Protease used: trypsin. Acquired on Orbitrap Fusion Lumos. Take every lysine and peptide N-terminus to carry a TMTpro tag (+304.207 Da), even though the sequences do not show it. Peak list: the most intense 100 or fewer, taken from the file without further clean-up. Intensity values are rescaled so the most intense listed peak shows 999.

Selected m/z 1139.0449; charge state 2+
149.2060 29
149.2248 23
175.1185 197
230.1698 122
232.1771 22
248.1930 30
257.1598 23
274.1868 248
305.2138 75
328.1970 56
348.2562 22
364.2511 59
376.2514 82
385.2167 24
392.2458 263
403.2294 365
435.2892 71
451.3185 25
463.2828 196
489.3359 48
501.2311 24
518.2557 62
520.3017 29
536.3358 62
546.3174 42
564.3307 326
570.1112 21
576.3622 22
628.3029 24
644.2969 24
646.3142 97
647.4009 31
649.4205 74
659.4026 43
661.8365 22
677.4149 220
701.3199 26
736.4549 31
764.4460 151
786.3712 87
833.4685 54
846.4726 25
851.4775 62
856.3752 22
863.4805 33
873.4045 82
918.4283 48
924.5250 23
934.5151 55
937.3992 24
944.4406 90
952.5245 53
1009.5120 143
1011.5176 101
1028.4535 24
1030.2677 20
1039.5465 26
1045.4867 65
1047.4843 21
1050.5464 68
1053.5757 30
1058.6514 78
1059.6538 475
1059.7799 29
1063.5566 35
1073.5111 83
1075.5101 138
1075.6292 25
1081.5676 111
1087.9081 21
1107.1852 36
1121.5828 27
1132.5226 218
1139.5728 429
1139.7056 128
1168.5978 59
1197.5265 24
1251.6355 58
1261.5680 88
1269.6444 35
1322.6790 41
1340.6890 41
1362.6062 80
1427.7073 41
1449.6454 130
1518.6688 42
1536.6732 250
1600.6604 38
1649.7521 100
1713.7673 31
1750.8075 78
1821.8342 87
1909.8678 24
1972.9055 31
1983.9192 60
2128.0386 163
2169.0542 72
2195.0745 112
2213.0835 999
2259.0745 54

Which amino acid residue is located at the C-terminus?
Residue: arginine (R).

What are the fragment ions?
| m/z | ion |
|---|---|
| 175.1185 | y1 |
| 274.1868 | y2 |
| 403.2294 | y3 |
| 518.2557 | y4 |
| 646.3142 | y5 |
| 937.3992 | y8 |
| 1600.6604 | y15 |
| 1713.7673 | y16 |
| 392.2458 | b1 |
| 463.2828 | b2 |
| 564.3307 | b3 |
| 677.4149 | b4 |
| 764.4460 | b5 |
| 851.4775 | b6 |
| 952.5245 | b7 |
| 1081.5676 | b8 |
| 1168.5978 | b9 |
| 1269.6444 | b10 |
| 1340.6890 | b11 |
| 1427.7073 | b12 |
| 257.1598 | y2-NH3 |
| 385.2167 | y3-H2O |
| 501.2311 | y4-NH3 |
| 628.3029 | y5-H2O |
| 786.3712 | y7-CH4SO |
| 873.4045 | y8-CH4SO |
| 944.4406 | y9-CH4SO |
| 1045.4867 | y10-CH4SO |
| 1132.5226 | y11-CH4SO |
| 1261.5680 | y12-CH4SO |
| 1362.6062 | y13-CH4SO |
| 1449.6454 | y14-CH4SO |
| 1536.6732 | y15-CH4SO |
| 1649.7521 | y16-CH4SO |
| 1750.8075 | y17-CH4SO |
| 1821.8342 | y18-CH4SO |
| 546.3174 | b3-H2O |
| 659.4026 | b4-H2O |
| 833.4685 | b6-H2O |
| 934.5151 | b7-H2O |
| 1063.5566 | b8-H2O |
| 1251.6355 | b10-H2O |
| 1322.6790 | b11-H2O |
| 364.2511 | a1 |
| 435.2892 | a2 |
| 536.3358 | a3 |
| 649.4205 | a4 |
| 736.4549 | a5 |
| 924.5250 | a7 |
| 1053.5757 | a8 |
| 305.2138 | whole tag |

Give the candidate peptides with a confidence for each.
SATLSSTESTASGM(ox)QDEVR - 99%

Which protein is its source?
A-kinase anchor protein 12 (Akap12, Q9WTQ5), residues 626 to 644.

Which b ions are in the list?
b1, b2, b3, b4, b5, b6, b7, b8, b9, b10, b11 and b12.